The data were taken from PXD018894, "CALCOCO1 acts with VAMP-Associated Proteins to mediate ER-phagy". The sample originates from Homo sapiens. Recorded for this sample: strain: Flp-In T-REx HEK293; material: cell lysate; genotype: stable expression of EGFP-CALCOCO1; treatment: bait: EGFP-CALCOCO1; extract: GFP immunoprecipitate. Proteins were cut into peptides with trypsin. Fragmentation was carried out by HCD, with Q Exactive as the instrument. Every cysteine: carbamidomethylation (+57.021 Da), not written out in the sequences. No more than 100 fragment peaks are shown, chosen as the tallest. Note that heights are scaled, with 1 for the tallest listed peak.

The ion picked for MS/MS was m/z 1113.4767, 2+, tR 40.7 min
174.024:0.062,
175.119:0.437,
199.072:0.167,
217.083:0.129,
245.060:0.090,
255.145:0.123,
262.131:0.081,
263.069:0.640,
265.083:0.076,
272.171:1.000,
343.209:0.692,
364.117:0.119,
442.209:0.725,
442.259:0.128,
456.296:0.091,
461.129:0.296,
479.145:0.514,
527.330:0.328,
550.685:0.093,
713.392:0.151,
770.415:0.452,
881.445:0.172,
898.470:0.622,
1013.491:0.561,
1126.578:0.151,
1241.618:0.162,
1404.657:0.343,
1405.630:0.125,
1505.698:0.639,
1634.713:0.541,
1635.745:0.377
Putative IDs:
* M[+15.9949]DTDLETM[+31.9898]DLDQGGEALAPR, 0.90
Elemental formula: C88H144N24O39S2; Calculated mass: 2224.9464 Da; Explained intensity: 84%
What each peak is: y1 at 175.119, b2-CH4SO at 199.072, internal-DT at 217.083, b2-H2O at 245.060, y2-NH3 at 255.145, b2 at 263.069, internal-TM[+31.9898] at 265.083, y2 at 272.171, y3 at 343.209, b3 at 364.117, y4 at 456.296, b4-H2O at 461.129, b4 at 479.145, y5 at 527.330, y7 at 713.392, y8 at 770.415, y9-NH3 at 881.445, y9 at 898.470, y10 at 1013.491, y11 at 1126.578, y12 at 1241.618, y13 at 1404.657, y14 at 1505.698, y15 at 1634.713